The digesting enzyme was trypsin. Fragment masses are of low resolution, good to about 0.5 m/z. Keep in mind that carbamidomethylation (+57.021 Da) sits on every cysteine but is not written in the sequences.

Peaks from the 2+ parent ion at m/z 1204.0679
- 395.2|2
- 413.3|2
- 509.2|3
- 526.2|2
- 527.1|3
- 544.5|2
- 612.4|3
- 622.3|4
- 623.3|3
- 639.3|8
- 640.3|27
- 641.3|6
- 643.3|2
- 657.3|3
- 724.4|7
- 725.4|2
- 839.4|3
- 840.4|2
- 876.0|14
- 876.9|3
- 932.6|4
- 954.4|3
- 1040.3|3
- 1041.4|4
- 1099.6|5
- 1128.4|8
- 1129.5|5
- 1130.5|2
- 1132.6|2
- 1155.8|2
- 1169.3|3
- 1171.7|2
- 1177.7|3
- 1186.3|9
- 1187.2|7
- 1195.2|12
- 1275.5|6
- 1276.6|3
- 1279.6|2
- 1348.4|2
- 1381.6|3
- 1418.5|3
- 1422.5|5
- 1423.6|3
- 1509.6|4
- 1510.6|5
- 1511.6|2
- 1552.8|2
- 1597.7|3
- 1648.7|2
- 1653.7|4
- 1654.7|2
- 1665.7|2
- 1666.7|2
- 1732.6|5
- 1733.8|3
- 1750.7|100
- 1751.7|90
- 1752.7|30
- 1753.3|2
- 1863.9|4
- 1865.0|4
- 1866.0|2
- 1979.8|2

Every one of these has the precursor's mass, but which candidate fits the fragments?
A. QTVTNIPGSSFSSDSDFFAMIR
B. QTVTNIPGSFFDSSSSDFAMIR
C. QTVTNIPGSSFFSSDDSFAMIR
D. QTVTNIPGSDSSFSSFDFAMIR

QTVTNIPGSSFFSSDDSFAMIR, listed as C. A count of matched b and y ions gives 12 for A, 10 for B, 18 for C and 10 for D.

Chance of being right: 99%
Fragment ions:
526.2  b5-H2O
527.1  b5-NH3
639.3  b6-H2O
640.3  b6-NH3
641.3  b6-NH3 M+1
657.3  b6
724.4  y6
725.4  y6 M+1
839.4  y7
840.4  y7 M+1
876.0  y16 2+
932.6  y17 2+
954.4  y8
1041.4  y9
1128.4  y10
1129.5  y10 M+1
1195.2  prec-H2O 2+
1275.5  y11
1276.6  y11 M+1
1279.6  b12
1422.5  y12
1423.6  y12 M+1
1509.6  y13
1653.7  y15
1654.7  y15 M+1
1665.7  b16-H2O
1732.6  y16-H2O
1750.7  y16
1751.7  y16 M+1
1863.9  y17
1865.0  y17 M+1